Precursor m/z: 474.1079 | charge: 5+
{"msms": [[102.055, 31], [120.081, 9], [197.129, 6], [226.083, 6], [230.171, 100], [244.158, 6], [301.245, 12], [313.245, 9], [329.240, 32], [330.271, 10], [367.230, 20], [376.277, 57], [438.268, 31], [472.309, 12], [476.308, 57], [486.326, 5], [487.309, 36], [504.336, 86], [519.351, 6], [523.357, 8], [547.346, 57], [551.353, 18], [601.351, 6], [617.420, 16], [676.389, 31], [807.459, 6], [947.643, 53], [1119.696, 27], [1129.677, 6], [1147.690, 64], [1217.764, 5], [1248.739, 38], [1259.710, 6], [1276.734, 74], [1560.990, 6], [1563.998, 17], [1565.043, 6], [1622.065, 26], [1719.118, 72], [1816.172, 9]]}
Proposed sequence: [+229.1629]-HALPPGFVLK[+229.1629]K[+229.1629]DK[+229.1629]
Confidence: 0.99
Next best: none
Mods: a TMT 6/10/11-plex tag on the N-terminus, a TMT 6/10/11-plex tag on K10, a TMT 6/10/11-plex tag on K11 and a TMT 6/10/11-plex tag on K13
Mass error: +0.4 ppm
Share of listed intensity explained: 33%
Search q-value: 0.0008
Protein match: Zinc finger CCCH domain-containing protein 15 (ZC3H15, Q8WU90)
Species: Homo sapiens
Ion assignments:
376.277: y1
1565.043: y7
1622.065: y8
1719.118: y9
1816.172: y10
367.230: b1
438.268: b2
551.353: b3
523.357: a3
120.081: imm. F
230.171: cleaved tag

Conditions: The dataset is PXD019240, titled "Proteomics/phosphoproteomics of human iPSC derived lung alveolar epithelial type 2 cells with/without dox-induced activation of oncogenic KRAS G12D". The sample originates from Homo sapiens. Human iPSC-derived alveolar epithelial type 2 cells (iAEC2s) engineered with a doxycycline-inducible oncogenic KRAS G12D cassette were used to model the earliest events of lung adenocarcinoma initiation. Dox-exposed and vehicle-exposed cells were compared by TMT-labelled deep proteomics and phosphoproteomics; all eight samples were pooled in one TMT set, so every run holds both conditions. Sample details: strain: iPSC line with NKX2-1 GFP and SFTPC tdTomato reporters; material: iPSC-derived alveolar epithelial type 2 cells; genotype: doxycycline-inducible KRAS G12D in AAVS1; extract: whole proteome; tmt mix: doxycycline vs vehicle. The sample was digested using trypsin. Spectra were acquired on Q Exactive HF-X. These are deconvoluted peaks, so an ion of higher charge, the precursor included, can appear at its 1+ m/z.